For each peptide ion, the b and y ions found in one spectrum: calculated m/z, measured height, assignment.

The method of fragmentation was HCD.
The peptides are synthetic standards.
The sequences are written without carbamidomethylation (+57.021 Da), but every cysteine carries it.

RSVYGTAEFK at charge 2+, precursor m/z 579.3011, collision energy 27
• (147.113;30) [y(1)]
• (294.181;81) [y(2)]
• (343.209;3) [b(3)]
• (368.193;2) [b(7)++]
• (423.224;5) [y(3)]
• (432.714;3) [b(8)++]
• (494.261;3) [y(4)]
• (506.272;5) [b(4)]
• (563.294;2) [b(5)]
• (652.330;3) [y(6)]
• (664.341;8) [b(6)]
• (735.378;18) [b(7)]
• (815.393;3) [y(7)]
• (864.421;100) [b(8)]
• (1001.494;3) [y(9)]
• (1011.489;28) [b(9)]

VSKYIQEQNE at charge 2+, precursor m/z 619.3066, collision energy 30
• (148.060;34) [y(1)]
• (187.108;30) [b(2)]
• (262.103;100) [y(2)]
• (315.203;28) [b(3)]
• (360.208;6) [b(6)++]
• (390.162;26) [y(3)]
• (424.729;12) [b(7)++]
• (478.266;59) [b(4)]
• (488.759;6) [b(8)++]
• (519.205;11) [y(4)]
• (545.780;8) [b(9)++]
• (591.350;59) [b(5)]
• (647.263;20) [y(5)]
• (719.409;39) [b(6)]
• (760.347;6) [y(6)]
• (848.451;28) [b(7)]
• (976.510;30) [b(8)]
• (1051.505;18) [y(8)]
• (1090.553;6) [b(9)]
• (1138.537;16) [y(9)]

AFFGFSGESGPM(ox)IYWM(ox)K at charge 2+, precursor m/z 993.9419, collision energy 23
• (147.113;15) [y(1)]
• (219.113;22) [b(2)]
• (294.148;41) [y(2)]
• (366.181;12) [b(3)]
• (423.203;37) [b(4)]
• (480.228;82) [y(3)]
• (570.271;34) [b(5)]
• (643.291;100) [y(4)]
• (657.303;21) [b(6)]
• (709.310;6) [y(12)++]
• (714.325;9) [b(7)]
• (756.375;13) [y(5)]
• (782.844;11) [y(13)++]
• (811.355;27) [y(14)++]
• (843.367;31) [b(8)]
• (884.889;86) [y(15)++]
• (903.410;3) [y(6)]
• (930.399;25) [b(9)]
• (958.423;4) [y(16)++]
• (987.421;12) [b(10)]
• (1000.463;34) [y(7)]
• (1057.484;59) [y(8)]
• (1144.517;72) [y(9)]
• (1231.509;8) [b(12)]
• (1273.559;18) [y(10)]
• (1330.581;59) [y(11)]
• (1344.593;32) [b(13)]
• (1417.613;70) [y(12)]
• (1507.656;25) [b(14)]
• (1564.681;12) [y(13)]
• (1621.703;17) [y(14)]
• (1693.736;8) [b(15)]
• (1768.771;3) [y(15)]
• (1840.771;5) [b(16)]

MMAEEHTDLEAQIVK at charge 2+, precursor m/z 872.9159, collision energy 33
• (147.113;71) [y(1)]
• (246.181;100) [y(2)]
• (263.088;74) [b(2)]
• (334.125;45) [b(3)]
• (359.265;39) [y(3)]
• (463.168;18) [b(4)]
• (487.324;21) [y(4)]
• (529.718;8) [b(9)++]
• (558.361;34) [y(5)]
• (577.314;37) [y(10)++]
• (592.211;13) [b(5)]
• (594.239;37) [b(10)++]
• (629.758;32) [b(11)++]
• (641.836;11) [y(11)++]
• (687.404;18) [y(6)]
• (693.787;26) [b(12)++]
• (706.357;16) [y(12)++]
• (729.269;37) [b(6)]
• (741.875;47) [y(13)++]
• (750.329;11) [b(13)++]
• (800.488;21) [y(7)]
• (807.396;26) [y(14)++]
• (830.317;21) [b(7)]
• (915.515;37) [y(8)]
• (945.344;32) [b(8)]
• (1016.562;71) [y(9)]
• (1058.428;34) [b(9)]
• (1153.621;55) [y(10)]
• (1187.471;53) [b(10)]
• (1258.508;58) [b(11)]
• (1282.664;21) [y(11)]
• (1386.566;71) [b(12)]
• (1411.706;13) [y(12)]
• (1482.743;21) [y(13)]
• (1499.651;26) [b(13)]
• (1598.719;8) [b(14)]

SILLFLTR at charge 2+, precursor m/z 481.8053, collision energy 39
• (175.119;28) [y(1)]
• (201.123;73) [b(2)]
• (276.167;11) [y(2)]
• (314.207;17) [b(3)]
• (389.251;19) [y(3)]
• (536.319;86) [y(4)]
• (649.403;72) [y(5)]
• (762.487;100) [y(6)]

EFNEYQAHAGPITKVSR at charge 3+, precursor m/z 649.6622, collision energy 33
• (175.119;9) [y(1)]
• (181.113;4) [y(3)++]
• (245.161;3) [y(4)++]
• (262.151;9) [y(2)]
• (277.118;15) [b(2)]
• (295.685;5) [y(5)++]
• (361.219;17) [y(3)]
• (391.161;9) [b(3)]
• (400.753;13) [y(7)++]
• (429.264;11) [y(8)++]
• (464.782;16) [y(9)++]
• (489.314;16) [y(4)]
• (520.204;3) [b(4)]
• (533.312;65) [y(10)++]
• (568.830;52) [y(11)++]
• (590.362;28) [y(5)]
• (632.860;32) [y(12)++]
• (703.446;7) [y(6)]
• (714.391;100) [y(13)++]
• (778.913;38) [y(14)++]
• (800.499;19) [y(7)]
• (835.934;85) [y(15)++]
• (857.520;58) [y(8)]
• (909.468;9) [y(16)++]
• (928.557;46) [y(9)]
• (1065.616;18) [y(10)]
• (1136.653;10) [y(11)]

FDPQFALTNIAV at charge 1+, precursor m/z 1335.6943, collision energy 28
• (488.214;24) [b(4)]
• (517.298;2) [y(5)]
• (630.382;4) [y(6)]
• (635.282;39) [b(5)]
• (701.419;3) [y(7)]
• (706.320;92) [b(6)]
• (819.404;100) [b(7)]
• (920.451;56) [b(8)]
• (1034.494;46) [b(9)]
• (1073.599;20) [y(10)]
• (1147.578;83) [b(10)]
• (1218.615;15) [b(11)]

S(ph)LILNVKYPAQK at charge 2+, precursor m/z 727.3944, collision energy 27
• (147.113;21) [y(1)]
• (275.171;12) [y(2)]
• (281.090;21) [b(2)]
• (346.208;6) [y(3)]
• (394.174;80) [b(3)]
• (443.261;86) [y(4)]
• (474.269;13) [y(8)++]
• (507.258;5) [b(4)]
• (530.811;80) [y(9)++]
• (587.353;59) [y(10)++]
• (606.325;52) [y(5)]
• (621.301;3) [b(5)]
• (643.895;20) [y(11)++]
• (720.369;15) [b(6)]
• (734.420;65) [y(6)]
• (833.488;40) [y(7)]
• (848.464;2) [b(7)]
• (947.531;89) [y(8)]
• (1011.527;17) [b(8)]
• (1060.615;100) [y(9)]
• (1108.580;2) [b(9)]
• (1173.699;7) [y(10)]
• (1179.617;11) [b(10)]
• (1307.676;7) [b(11)]

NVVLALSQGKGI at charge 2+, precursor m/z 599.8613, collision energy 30
• (132.102;22) [y(1)]
• (189.123;14) [y(2)]
• (214.119;100) [b(2)]
• (313.187;76) [b(3)]
• (317.218;9) [y(3)]
• (426.271;19) [b(4)]
• (497.308;16) [b(5)]
• (502.298;9) [y(5)]
• (542.840;11) [y(11)++]
• (589.330;41) [y(6)]
• (702.414;32) [y(7)]
• (773.452;51) [y(8)]
• (886.536;69) [y(9)]
• (985.604;71) [y(10)]

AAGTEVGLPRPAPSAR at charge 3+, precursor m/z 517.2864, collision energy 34
• (143.081;17) [b(2)]
• (175.119;9) [y(1)]
• (200.103;4) [b(3)]
• (301.151;1) [b(4)]
• (426.246;11) [y(8)++]
• (430.241;2) [y(4)]
• (482.788;4) [y(9)++]
• (511.299;48) [y(10)++]
• (560.833;48) [y(11)++]
• (598.331;8) [y(6)]
• (625.354;40) [y(12)++]
• (675.878;15) [y(13)++]
• (704.389;100) [y(14)++]
• (739.907;14) [y(15)++]

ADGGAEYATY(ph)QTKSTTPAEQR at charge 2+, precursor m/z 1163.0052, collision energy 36
• (175.119;15) [y(1)]
• (187.071;1) [b(2)]
• (244.093;2) [b(3)]
• (301.114;16) [b(4)]
• (303.178;41) [y(2)]
• (372.151;10) [b(5)]
• (432.220;10) [y(3)]
• (501.194;16) [b(6)]
• (503.257;5) [y(4)]
• (600.310;100) [y(5)]
• (664.257;14) [b(7)]
• (701.358;26) [y(6)]
• (735.294;7) [b(8)]
• (745.338;4) [y(12)++]
• (795.862;8) [y(13)++]
• (802.405;27) [y(7)]
• (831.380;10) [y(14)++]
• (889.437;86) [y(8)]
• (912.912;7) [y(15)++]
• (1017.532;38) [y(9)]
• (1069.973;5) [y(19)++]
• (1118.580;43) [y(10)]
• (1127.487;2) [y(20)++]
• (1246.639;25) [y(11)]
• (1489.668;11) [y(12)]
• (1590.716;11) [y(13)]
• (1661.753;7) [y(14)]

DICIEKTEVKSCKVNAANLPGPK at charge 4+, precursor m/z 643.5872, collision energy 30
• (147.113;5) [y(1)]
• (229.118;14) [b(2)]
• (244.166;7) [y(2)]
• (301.187;3) [y(3)]
• (389.149;15) [b(3)]
• (398.240;29) [y(4)]
• (495.273;6) [y(14)+++]
• (511.324;3) [y(5)]
• (528.296;10) [y(15)+++]
• (531.265;2) [b(13)+++]
• (554.827;2) [y(11)++]
• (564.288;3) [b(14)+++]
• (604.993;3) [y(17)+++]
• (625.367;14) [y(6)]
• (625.982;2) [b(16)+++]
• (631.276;1) [b(5)]
• (634.843;8) [y(12)++]
• (647.691;9) [y(18)+++]
• (678.359;22) [y(13)++]
• (690.705;17) [y(19)+++]
• (696.404;18) [y(7)]
• (728.400;30) [y(20)+++]
• (742.406;15) [y(14)++]
• (767.441;11) [y(8)]
• (776.728;7) [b(21)+++]
• (781.743;100) [y(21)+++]
• (791.940;9) [y(15)++]
• (796.395;3) [b(13)++]
• (845.929;2) [b(14)++]
• (856.462;7) [y(16)++]
• (860.418;6) [b(7)]
• (881.484;21) [y(9)]
• (906.985;10) [y(17)++]
• (971.033;3) [y(18)++]
• (973.987;3) [b(17)++]
• (980.552;7) [y(10)]
• (989.461;5) [b(8)]
• (1031.009;1) [b(18)++]
• (1035.554;6) [y(19)++]
• (1108.647;1) [y(11)]

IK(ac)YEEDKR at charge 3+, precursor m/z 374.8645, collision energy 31
• (152.111;3) [y(2)++]
• (175.119;32) [y(1)]
• (209.624;8) [y(3)++]
• (284.197;16) [b(2)]
• (303.214;100) [y(2)]
• (338.667;3) [y(5)++]
• (418.241;15) [y(3)]
• (420.198;16) [y(6)++]
• (447.260;4) [b(3)]
• (505.251;26) [y(7)++]
• (547.283;34) [y(4)]
• (676.326;70) [y(5)]
• (839.389;42) [y(6)]

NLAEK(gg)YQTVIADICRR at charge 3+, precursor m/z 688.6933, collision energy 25
• (175.119;1) [y(1)]
• (228.134;25) [b(2)]
• (299.171;8) [b(3)]
• (302.671;4) [y(4)++]
• (428.214;3) [b(4)]
• (552.303;3) [y(9)++]
• (604.335;2) [y(4)]
• (616.332;6) [y(10)++]
• (670.352;5) [b(5)]
• (697.864;26) [y(11)++]
• (790.399;1) [y(6)]
• (818.933;19) [y(12)++]
• (833.415;1) [b(6)]
• (883.454;47) [y(13)++]
• (918.973;100) [y(14)++]
• (975.515;1) [y(15)++]